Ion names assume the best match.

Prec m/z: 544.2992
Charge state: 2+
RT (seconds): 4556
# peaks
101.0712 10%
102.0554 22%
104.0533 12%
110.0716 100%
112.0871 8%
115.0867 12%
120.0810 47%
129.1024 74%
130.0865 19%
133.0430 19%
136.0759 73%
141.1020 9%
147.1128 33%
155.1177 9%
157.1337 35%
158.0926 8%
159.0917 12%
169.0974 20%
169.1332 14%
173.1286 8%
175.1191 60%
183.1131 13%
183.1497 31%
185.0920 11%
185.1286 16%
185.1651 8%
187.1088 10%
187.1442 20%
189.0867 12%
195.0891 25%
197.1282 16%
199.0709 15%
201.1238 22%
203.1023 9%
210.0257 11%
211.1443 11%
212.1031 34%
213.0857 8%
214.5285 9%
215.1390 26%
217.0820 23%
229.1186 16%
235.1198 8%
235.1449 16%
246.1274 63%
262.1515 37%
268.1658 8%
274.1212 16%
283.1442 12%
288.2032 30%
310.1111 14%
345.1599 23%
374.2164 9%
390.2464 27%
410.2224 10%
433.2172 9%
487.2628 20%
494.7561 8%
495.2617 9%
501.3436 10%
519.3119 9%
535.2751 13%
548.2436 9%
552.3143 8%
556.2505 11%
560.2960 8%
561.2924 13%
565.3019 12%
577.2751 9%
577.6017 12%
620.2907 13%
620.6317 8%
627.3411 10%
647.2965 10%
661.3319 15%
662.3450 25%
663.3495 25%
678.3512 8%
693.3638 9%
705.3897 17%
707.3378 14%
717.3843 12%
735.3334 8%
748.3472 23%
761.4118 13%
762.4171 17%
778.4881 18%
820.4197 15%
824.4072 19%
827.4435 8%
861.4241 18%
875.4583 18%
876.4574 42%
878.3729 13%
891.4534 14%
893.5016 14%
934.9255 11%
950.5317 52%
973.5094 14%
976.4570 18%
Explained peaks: 175.1191 = y1 +R, 288.2032 = y2 +I, 552.3143 = y4 +TY, 778.4881 = y6 +LL, 893.5016 = y7 +D, 950.5317 = y8 +G, 195.0891 = b2 +HG, 310.1111 = b3 +D, 212.1031 = b4++ +L, 158.0926 = y1-NH3, 110.0716 = imm H, 112.0871 = imm R-NH3, 136.0759 = imm Y
What it could be:
1) HGDLLTYIR | 99%
Calculated monoisotopic mass: 1086.5822 Da
Error: +1.5 ppm
Matched intensity: 24%
Bonds covered: 7 of 8
Neutral mass: 1086.584 Da

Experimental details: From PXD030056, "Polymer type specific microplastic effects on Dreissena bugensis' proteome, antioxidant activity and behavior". The analysed material came from Dreissena rostriformis bugensis. Experimental condition: material: digestive gland. Protein digestion was performed with trypsin. The instrument used was Q Exactive HF-X.